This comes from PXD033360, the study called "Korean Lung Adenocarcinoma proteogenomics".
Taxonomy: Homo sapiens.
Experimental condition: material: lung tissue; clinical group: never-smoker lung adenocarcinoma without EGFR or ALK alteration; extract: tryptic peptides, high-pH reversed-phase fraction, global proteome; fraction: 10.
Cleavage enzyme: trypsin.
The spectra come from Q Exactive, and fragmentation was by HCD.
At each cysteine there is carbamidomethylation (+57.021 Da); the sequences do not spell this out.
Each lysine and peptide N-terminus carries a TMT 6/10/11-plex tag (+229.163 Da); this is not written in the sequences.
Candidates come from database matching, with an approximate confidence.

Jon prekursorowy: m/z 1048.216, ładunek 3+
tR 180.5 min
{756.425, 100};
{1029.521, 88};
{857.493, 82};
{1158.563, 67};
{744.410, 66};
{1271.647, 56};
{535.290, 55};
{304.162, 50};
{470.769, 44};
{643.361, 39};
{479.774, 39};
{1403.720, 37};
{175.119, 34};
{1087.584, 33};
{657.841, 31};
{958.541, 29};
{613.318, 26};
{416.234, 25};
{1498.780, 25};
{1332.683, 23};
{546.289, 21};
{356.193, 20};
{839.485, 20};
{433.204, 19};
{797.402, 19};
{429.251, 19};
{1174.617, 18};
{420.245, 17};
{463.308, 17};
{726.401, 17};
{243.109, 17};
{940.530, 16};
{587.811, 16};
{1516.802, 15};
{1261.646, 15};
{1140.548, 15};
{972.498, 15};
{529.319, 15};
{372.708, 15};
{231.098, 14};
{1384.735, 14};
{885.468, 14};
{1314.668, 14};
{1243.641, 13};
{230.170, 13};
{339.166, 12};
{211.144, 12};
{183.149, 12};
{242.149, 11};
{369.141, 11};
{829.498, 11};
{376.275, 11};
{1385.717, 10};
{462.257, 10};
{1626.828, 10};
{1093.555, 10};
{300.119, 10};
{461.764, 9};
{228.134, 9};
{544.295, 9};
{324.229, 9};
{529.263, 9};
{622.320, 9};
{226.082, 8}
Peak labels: 756.43 is y6 | 1029.52 is y9 | 857.49 is b6 | 1158.56 is y10 | 744.41 is b5 | 1271.65 is y11 | 304.16 is y2 | 643.36 is b4 | 1403.72 is b12 | 175.12 is y1 | 1087.58 is b8 | 958.54 is b7 | 416.23 is b2 | 1498.78 is y13 | 1332.68 is b11 | 546.29 is y4 | 356.19 is LQN internal | 839.49 is b6-H2O | 433.20 is y3 | 1174.62 is b9 | 726.40 is b5-H2O | 243.11 is QN internal | 940.53 is b7-H2O | 1516.80 is b13 | 1261.65 is b10 | 1140.55 is y10-H2O | 972.50 is y8 | 529.32 is b3 | 231.10 is TE internal | 1384.74 is y12 | 885.47 is y7 | 1314.67 is b11-H2O | 1243.64 is b10-H2O | 230.17 is tag ion | 211.14 is PI internal | 183.15 is PI-CO internal | 242.15 is LQ internal | 829.50 is a6 | 1385.72 is b12-H2O | 1626.83 is y14 | 228.13 is LN internal | 324.23 is PIL internal | 529.26 is y4-NH3
Interpretation: ADLNTITESSAALQNLIEGSEPILEER
Match probability: 0.99
Could also be: n/a
Protein match: Utrophin (UTRN, P46939)
Residues: 1599-1625
Organism: Homo sapiens
Measured neutral mass: 3141.626 Da
Order not shown by the fragments: A1-D2, P22-I23